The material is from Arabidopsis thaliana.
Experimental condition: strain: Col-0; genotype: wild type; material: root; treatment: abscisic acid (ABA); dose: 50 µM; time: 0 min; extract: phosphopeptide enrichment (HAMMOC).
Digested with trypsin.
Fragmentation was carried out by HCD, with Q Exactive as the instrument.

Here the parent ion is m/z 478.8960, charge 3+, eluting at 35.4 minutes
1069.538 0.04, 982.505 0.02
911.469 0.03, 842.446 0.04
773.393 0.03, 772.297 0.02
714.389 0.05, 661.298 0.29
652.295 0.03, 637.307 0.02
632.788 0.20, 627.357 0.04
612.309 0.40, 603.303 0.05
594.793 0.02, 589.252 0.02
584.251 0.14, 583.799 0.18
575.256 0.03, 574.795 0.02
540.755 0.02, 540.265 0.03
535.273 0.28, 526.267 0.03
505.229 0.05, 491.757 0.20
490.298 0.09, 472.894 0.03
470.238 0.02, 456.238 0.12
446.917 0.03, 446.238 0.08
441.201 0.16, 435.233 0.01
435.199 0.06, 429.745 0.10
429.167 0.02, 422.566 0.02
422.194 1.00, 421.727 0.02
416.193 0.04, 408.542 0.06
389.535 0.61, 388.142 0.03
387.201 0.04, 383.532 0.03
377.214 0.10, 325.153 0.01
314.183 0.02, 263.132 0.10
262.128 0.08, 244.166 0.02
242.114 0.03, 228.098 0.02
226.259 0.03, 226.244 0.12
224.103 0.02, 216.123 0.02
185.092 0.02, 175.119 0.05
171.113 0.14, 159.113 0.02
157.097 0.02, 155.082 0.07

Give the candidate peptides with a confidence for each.
LGPSAS[+79.9663]QSHITTR, near certain, 99%

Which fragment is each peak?
175.119 -> y1, 377.214 -> y3, 490.298 -> y4, 627.357 -> y5, 314.183 -> y5^2, 714.389 -> y6, 842.446 -> y7, 421.727 -> y7^2, 505.229 -> y8^2, 632.788 -> y11^2, 422.194 -> y11^3, 661.298 -> y12^2, 441.201 -> y12^3, 171.113 -> b2, 911.469 -> y8-98, 456.238 -> y8-98^2, 982.505 -> y9-98, 491.757 -> y9-98^2, 1069.538 -> y10-98, 535.273 -> y10-98^2, 575.256 -> y10-18^2, 583.799 -> y11-98^2, 612.309 -> y12-98^2, 652.295 -> y12-18^2, 446.238 -> prec-98^3, 472.894 -> prec-18^3, 155.082 -> internal GP, 157.097 -> internal PS-28, 185.092 -> internal PS, 224.103 -> internal GPS-18, 242.114 -> internal GPS